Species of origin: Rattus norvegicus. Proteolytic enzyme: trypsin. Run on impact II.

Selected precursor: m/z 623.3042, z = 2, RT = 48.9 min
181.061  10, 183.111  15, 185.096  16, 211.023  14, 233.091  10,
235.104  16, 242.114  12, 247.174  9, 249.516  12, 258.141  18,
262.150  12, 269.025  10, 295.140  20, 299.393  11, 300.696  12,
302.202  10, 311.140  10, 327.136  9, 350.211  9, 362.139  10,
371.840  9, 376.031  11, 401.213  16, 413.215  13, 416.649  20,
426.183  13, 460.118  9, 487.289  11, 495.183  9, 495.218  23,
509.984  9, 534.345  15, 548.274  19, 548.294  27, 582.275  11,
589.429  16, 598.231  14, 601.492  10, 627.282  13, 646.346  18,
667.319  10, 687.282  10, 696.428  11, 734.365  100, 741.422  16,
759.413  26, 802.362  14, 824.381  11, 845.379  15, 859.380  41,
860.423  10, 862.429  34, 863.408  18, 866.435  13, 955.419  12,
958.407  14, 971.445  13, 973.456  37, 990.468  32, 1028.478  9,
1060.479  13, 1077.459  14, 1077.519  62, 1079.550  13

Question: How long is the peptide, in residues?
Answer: Number of residues: 10.

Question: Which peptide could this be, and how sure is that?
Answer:
#1 APSQQWMELR - 99%

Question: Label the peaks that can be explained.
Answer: 548.294: y4, 734.365: y5, 862.429: y6, 990.468: y7, 1077.519: y8, 958.407: b8, 973.456: y7-NH3, 1060.479: y8-NH3, 495.218: b5-NH3

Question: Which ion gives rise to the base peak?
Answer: At m/z 734.365: y5, corresponding to the last 5 residues (WMELR), charge 1+.

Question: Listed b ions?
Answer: b8.

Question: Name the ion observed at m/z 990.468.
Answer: Ion y7 is the peak at m/z 990.468: the last 7 residues (QQWMELR), charge 1+.

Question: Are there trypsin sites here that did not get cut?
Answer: Count: 0.